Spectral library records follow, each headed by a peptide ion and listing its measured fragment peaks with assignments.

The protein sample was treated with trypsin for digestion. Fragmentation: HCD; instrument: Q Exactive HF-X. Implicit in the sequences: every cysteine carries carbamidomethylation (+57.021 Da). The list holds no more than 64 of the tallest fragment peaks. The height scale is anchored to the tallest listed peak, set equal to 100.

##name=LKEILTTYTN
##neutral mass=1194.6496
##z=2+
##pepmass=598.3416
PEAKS
1063.4928 | 4.0
978.4609 | 8.1
968.6099 | 37.0
871.5588 | 3.2
822.5007 | 8.0
815.3943 | 22.3
804.4238 | 2.9
743.4586 | 79.7
723.4341 | 6.4
711.2870 | 3.0
703.3785 | 3.1
652.3290 | 40.5
592.3914 | 3.7
556.3076 | 5.1
547.3333 | 4.2
541.3509 | 3.3
532.2546 | 2.9
498.2854 | 6.6
484.8084 | 27.7
484.3204 | 4.2 b4
466.2473 | 30.6
449.2146 | 4.0
448.2664 | 3.9
436.2812 | 5.9
419.2463 | 4.3
399.2301 | 3.5
380.1531 | 2.8 y3-NH3
379.1666 | 2.8 y3-H2O
372.2338 | 8.0
371.2335 | 3.8 b3
367.2392 | 4.7
362.1396 | 6.1
350.1545 | 3.1
322.1601 | 3.2
303.1818 | 7.8
299.1436 | 6.9
286.1544 | 4.1
272.1758 | 6.0
265.1214 | 4.2
246.1854 | 3.2
244.1329 | 4.0
242.1893 | 3.4 b2
242.1550 | 2.8
234.1118 | 18.3 y2
227.1812 | 11.1
226.1582 | 51.7
223.1106 | 3.1
217.0851 | 10.8 y2-NH3
216.1007 | 2.9 y2-H2O
199.1833 | 52.2
199.0745 | 8.3
189.0899 | 5.6
175.1216 | 13.9
171.0789 | 5.3
159.0939 | 7.6
147.1148 | 8.9
136.0777 | 100.0 imm Y
133.0627 | 20.5 y1
130.0885 | 4.6
129.1042 | 76.5
126.0569 | 2.8
120.0826 | 3.8
104.0546 | 8.4
102.0567 | 3.7 imm E
$$$$
ID confidence: high, 99%

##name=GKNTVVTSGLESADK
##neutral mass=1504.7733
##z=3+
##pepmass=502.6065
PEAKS
907.4464 | 29.6 y9
890.4451 | 12.6
875.4728 | 12.2
806.4010 | 42.3 y8
761.4173 | 53.3
760.3996 | 36.7
741.3747 | 12.7
719.3672 | 45.0 y7
662.3388 | 17.8 y6
646.2765 | 9.5
630.3845 | 24.0
629.3825 | 21.0
613.3233 | 9.2
599.3603 | 16.3 b6
549.2587 | 37.7 y5
531.2443 | 13.4 y5-H2O
515.3393 | 16.8
500.2904 | 27.7 b5
493.2644 | 100.0
492.7633 | 15.7
489.3104 | 11.4
485.2418 | 14.4
484.7486 | 15.3
484.2528 | 18.7
483.2707 | 11.1
482.2798 | 15.5 b5-H2O
466.2480 | 12.9
420.2146 | 34.1 y4
402.2523 | 38.7
357.1255 | 8.6
333.1814 | 10.4 y3
303.1822 | 34.7
286.1834 | 9.2
286.1580 | 9.1
281.1272 | 9.0
262.1429 | 12.9 y2
259.0755 | 10.8
243.1380 | 13.0
243.1122 | 9.2
242.1545 | 8.8
236.6511 | 23.6
228.1378 | 10.1
226.0848 | 11.4
225.1021 | 12.3
219.1190 | 13.9
215.1422 | 24.9
201.1265 | 14.4
198.0899 | 9.7
186.1264 | 12.1 b2
185.1674 | 20.6
182.0480 | 10.1
175.1217 | 38.3
171.0789 | 10.6
161.0948 | 9.8
147.1150 | 37.5 y1
143.1198 | 13.7
136.0776 | 19.2
130.0884 | 20.6 y1-NH3
129.1042 | 77.8 y1-H2O
120.0826 | 9.4
110.0732 | 12.5
104.0547 | 13.2
102.0568 | 8.6 imm E
101.0726 | 13.8
$$$$
ID confidence: high, 99%

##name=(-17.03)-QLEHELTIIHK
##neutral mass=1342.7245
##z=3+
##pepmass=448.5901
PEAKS
816.4045 | 25.3 b7-H2O
797.3971 | 13.2
733.3540 | 30.7 b6
725.3776 | 14.2
662.2953 | 9.4
626.3828 | 6.7
620.2750 | 66.7 b5
612.3934 | 9.7
611.3976 | 13.6 y5
594.3354 | 17.2
592.2832 | 15.9 a5
551.3186 | 14.5 y9-H2O^2
550.3262 | 19.0
549.3204 | 16.6
510.3478 | 21.8 y4
491.2321 | 15.7 b4
466.2368 | 21.8
463.2366 | 11.9 a4
442.5859 | 12.1 prec-H2O^3
431.2293 | 38.2
431.1167 | 7.9
418.2016 | 17.5
417.7115 | 18.4 b7^2
413.2206 | 14.0
402.2520 | 19.0
397.2596 | 38.7 y3
371.1005 | 17.0
364.2406 | 10.0 int IIH
353.1001 | 6.9
343.1045 | 39.0
325.1044 | 8.6
305.1842 | 26.9
300.9517 | 21.8
288.2061 | 7.1
285.1226 | 10.1
284.1757 | 42.6 y2
275.0264 | 9.8
267.1125 | 9.8
266.1648 | 19.5 y2-H2O
260.0193 | 11.4
251.1531 | 26.2
249.1010 | 6.7
225.1261 | 6.8 b2
217.1397 | 7.5
216.9832 | 16.0
204.1372 | 33.3
197.1309 | 35.9 a2
187.1461 | 11.7
175.1214 | 13.3
173.1309 | 8.3
171.1153 | 29.5
169.1361 | 13.5
169.0640 | 7.1
166.0637 | 11.4
156.0787 | 8.3
147.1151 | 33.5 y1
143.1198 | 100.0
141.0683 | 12.9
130.0885 | 11.8 y1-NH3
129.1040 | 50.0 y1-H2O
120.0826 | 57.0
115.0882 | 8.4
110.0730 | 40.2 imm H
102.0569 | 22.0 imm E
$$$$
ID confidence: high, 99%

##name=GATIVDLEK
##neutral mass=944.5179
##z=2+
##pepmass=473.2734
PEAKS
845.4767 | 16.0
827.4548 | 2.6
817.4771 | 15.7 y7
788.4564 | 5.3
732.4637 | 6.6
731.4665 | 3.2
717.4235 | 17.8
716.4290 | 28.1 y6
715.4379 | 3.6
714.4446 | 3.2
646.3796 | 13.7
622.3314 | 2.7
603.3422 | 100.0 y5
533.2941 | 19.1
505.2667 | 3.6
504.2705 | 25.8 y4
464.2679 | 7.8 prec-H2O^2
457.2335 | 5.7 int VDLE
442.7434 | 3.1
435.7581 | 7.5 y8-H2O^2
429.2408 | 5.4 int TIVD
428.7470 | 3.0
402.2528 | 5.4
400.2368 | 2.9 y7-H2O^2
389.2446 | 20.5 y3
358.7178 | 3.7 y6^2
358.1653 | 3.0 int DLE
357.7281 | 2.9
328.1914 | 12.1 int IVD
325.1907 | 9.1 b4-H2O
300.9387 | 4.6
299.1755 | 5.3
297.1962 | 31.2
276.1589 | 12.4 y2
272.1377 | 2.7
271.1808 | 4.5
258.1486 | 9.9 y2-H2O
254.1528 | 2.8
243.1379 | 4.4 int LE
240.1373 | 4.7
230.1169 | 18.8 b3
228.1376 | 13.7
215.1422 | 14.5 int TI
215.1048 | 2.7 int VD
213.1624 | 5.2 int IV
212.1058 | 12.9 b3-H2O
201.1264 | 3.5
200.1060 | 2.7
197.1313 | 13.6 int TI-H2O
187.1467 | 48.0 int TI-CO
185.1674 | 17.1 int IV-CO
185.0950 | 5.6
184.1105 | 5.6
183.1156 | 5.3
175.1216 | 5.9
173.0942 | 2.9 int AT
169.1359 | 14.7
157.0994 | 16.9
147.1149 | 20.6 y1
143.1196 | 2.9
130.0882 | 8.9 y1-NH3
129.1042 | 17.5 y1-H2O
129.0677 | 14.9 b2
101.0727 | 25.3 a2
$$$$
ID confidence: high, 99%

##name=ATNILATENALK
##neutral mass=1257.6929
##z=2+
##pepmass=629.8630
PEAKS
1089.5948 | 30.4
1086.6323 | 10.2 y10
998.5997 | 13.7
974.5779 | 6.0
972.5843 | 12.7 y9
899.5325 | 27.2
859.5002 | 100.0 y8
845.5242 | 14.9
841.4832 | 4.7 y8-H2O
798.4833 | 7.4
746.4147 | 79.2 y7
732.4358 | 31.0
728.3938 | 5.5
675.3758 | 27.4 y6
669.4385 | 4.8
600.3111 | 6.2
574.3271 | 8.0 y5
570.3696 | 16.0
548.3320 | 14.0
539.3245 | 6.6
532.3156 | 14.8
513.3135 | 5.6 b5
487.2219 | 6.9
468.2885 | 8.1
445.2830 | 11.3 y4
419.2313 | 14.5
416.1843 | 4.4 int ATEN
415.1865 | 6.6
400.2247 | 26.7 b4
382.2135 | 4.7 b4-H2O
374.2457 | 5.2
372.2290 | 32.4 a4
360.1958 | 4.4
358.1661 | 5.0
355.2007 | 6.0
354.2169 | 4.9
341.2235 | 5.6 int NIL
332.1984 | 5.8
331.2389 | 5.5 y3
329.1872 | 6.2 y6-H2O^2
300.9313 | 7.6
287.1390 | 57.8 b3
286.1437 | 11.6
275.1753 | 5.6
269.1280 | 32.8 b3-H2O
261.1275 | 15.2
245.0802 | 12.5
233.1319 | 11.8
228.1374 | 14.4 int NI
216.1007 | 8.7 int TN
200.1423 | 34.8 int NI-CO
197.1313 | 10.1
183.1150 | 4.5
173.0940 | 12.2 b2
171.1154 | 15.9
169.1362 | 14.3
155.0837 | 10.0 b2-H2O
147.1151 | 11.8 y1
145.0993 | 8.9 a2
143.1200 | 37.8
136.0777 | 7.9
130.0881 | 4.8 y1-NH3
129.1041 | 6.1 y1-H2O
100.0773 | 4.3
$$$$
ID confidence: high, 99%

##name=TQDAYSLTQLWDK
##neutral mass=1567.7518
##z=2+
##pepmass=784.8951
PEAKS
1339.6725 | 71.2 y11
1236.6425 | 12.8
1224.6423 | 28.7 y10
1153.6042 | 56.6 y9
1080.5504 | 19.9
1079.5438 | 10.9
1063.5320 | 17.6
1062.5386 | 14.3
1059.0880 | 9.8
990.5384 | 76.8 y8
963.5077 | 15.4
962.5167 | 9.2
952.4931 | 21.8
951.4939 | 12.8
903.5061 | 24.0 y7
892.4509 | 8.3
865.4553 | 7.5
864.4642 | 8.5
807.4633 | 8.5
790.4205 | 37.8 y6
775.4183 | 8.7
706.3871 | 8.1
689.3743 | 15.4 y5
561.3143 | 28.1 y4
551.2538 | 7.9
543.3166 | 7.1
512.2787 | 11.0
448.2251 | 37.5 y3
416.1832 | 34.2 b4
399.1547 | 10.5 b4-NH3
398.1718 | 7.7 b4-H2O
388.1885 | 8.3 a4
381.1386 | 8.9
375.1746 | 7.2
350.1397 | 6.9 int DAY
345.1452 | 72.4 b3
343.2028 | 8.6 int LTQ
328.1175 | 14.7 b3-NH3
327.1350 | 7.5 b3-H2O
315.1342 | 9.8 int QDA
300.9336 | 19.9
284.1646 | 16.0
276.1061 | 9.3
262.1431 | 24.4 y2
244.0968 | 15.3 int QD
230.1168 | 100.0 b2
228.1378 | 9.5
226.1223 | 9.5
212.1058 | 14.7 b2-H2O
202.1213 | 10.4 a2
201.1262 | 14.2 int SL
195.0792 | 35.3
185.0948 | 10.1
173.1311 | 8.2 int SL-CO
157.0998 | 8.1
147.1149 | 24.2 y1
136.0777 | 28.2 imm Y
133.0878 | 15.0
130.0887 | 8.8 y1-NH3
129.1043 | 25.0 y1-H2O
120.0827 | 10.5
119.0834 | 72.7
104.0546 | 20.2
101.0728 | 13.0 imm Q
$$$$
ID confidence: high, 99%